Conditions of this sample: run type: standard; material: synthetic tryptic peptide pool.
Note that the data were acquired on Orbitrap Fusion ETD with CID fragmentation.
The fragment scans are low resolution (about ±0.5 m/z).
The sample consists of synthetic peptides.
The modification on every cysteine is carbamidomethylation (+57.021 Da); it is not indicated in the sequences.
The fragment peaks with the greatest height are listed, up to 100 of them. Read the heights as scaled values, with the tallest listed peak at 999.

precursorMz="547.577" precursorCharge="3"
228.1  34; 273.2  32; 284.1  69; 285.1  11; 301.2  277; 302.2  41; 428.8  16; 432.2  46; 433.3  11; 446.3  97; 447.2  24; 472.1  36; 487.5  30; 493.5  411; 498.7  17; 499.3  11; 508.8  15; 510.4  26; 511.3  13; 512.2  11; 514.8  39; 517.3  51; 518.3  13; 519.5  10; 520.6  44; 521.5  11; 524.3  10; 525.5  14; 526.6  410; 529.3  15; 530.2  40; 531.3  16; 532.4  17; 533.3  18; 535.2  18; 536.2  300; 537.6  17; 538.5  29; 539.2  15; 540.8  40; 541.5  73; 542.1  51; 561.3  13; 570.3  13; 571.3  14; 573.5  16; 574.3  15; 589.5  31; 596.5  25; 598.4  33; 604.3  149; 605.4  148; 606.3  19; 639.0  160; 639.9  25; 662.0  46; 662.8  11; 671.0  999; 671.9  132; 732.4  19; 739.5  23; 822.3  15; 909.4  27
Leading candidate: YHMEM[Oxidation]NSKSAPSSR
Estimated probability: 99%
Not ruled out: none
Mods: oxidation on M5
Chemical formula: C66H105N21O24S2
Monoisotopic mass: 1639.7083 Da
Matched intensity: 51%
Bond coverage: 8 of 13
Stretches of unproven order: M5-S7, P11-R14
Annotation:
mz,ion
446.3,y4
517.3,y5 +A
604.3,y6 +S
540.8,y10^2
671.0,y12^2 +ME
739.5,y13^2 +H
493.5,y13^3
301.2,b2 +YH
432.2,b3 +M
909.4,b7
598.4,b10^2 +KSA
273.2,a2
433.3,b3 M+1
447.2,y4 M+1
518.3,y5 M+1